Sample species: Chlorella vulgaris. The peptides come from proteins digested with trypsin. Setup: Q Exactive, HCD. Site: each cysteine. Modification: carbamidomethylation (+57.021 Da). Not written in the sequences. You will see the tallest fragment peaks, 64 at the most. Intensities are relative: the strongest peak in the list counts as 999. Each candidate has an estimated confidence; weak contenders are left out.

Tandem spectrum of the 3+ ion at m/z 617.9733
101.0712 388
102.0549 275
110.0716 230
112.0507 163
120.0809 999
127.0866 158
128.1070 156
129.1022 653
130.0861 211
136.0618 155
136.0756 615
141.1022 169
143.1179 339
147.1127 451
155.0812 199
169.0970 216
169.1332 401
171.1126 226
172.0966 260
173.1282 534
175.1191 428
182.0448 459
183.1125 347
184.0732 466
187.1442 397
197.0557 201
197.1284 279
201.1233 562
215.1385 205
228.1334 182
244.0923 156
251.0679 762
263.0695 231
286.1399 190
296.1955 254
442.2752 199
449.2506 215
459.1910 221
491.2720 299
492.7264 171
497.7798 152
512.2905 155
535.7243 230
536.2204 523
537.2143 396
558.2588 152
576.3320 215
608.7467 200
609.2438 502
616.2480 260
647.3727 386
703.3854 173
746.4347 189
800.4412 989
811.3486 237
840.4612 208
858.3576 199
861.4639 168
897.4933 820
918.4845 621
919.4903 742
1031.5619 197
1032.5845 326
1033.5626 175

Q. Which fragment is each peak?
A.
- y1 +R, 175.12
- y4 +PAV, 442.28
- y7 +GGF, 703.39
- y8 +P, 800.44
- y9 +P, 897.49
- y9++, 449.25
- y10++ +P, 497.78
- b2 +DM(ox), 263.07
- b4 +PV, 459.19
- b5 +V, 558.26
- b8 +QDG, 858.36
- int. PVV, 296.20
- imm(Q), 101.07
- imm(F), 120.08

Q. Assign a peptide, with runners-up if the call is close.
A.
1. DM(ox)PVVQDGPPPGGFPAVR: 0.99

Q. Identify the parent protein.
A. NADH dehydrogenase [ubiquinone] 1 alpha subcomplex subunit 13 (D9Q98_005574, A0A9D4TM68), residues 17 to 34.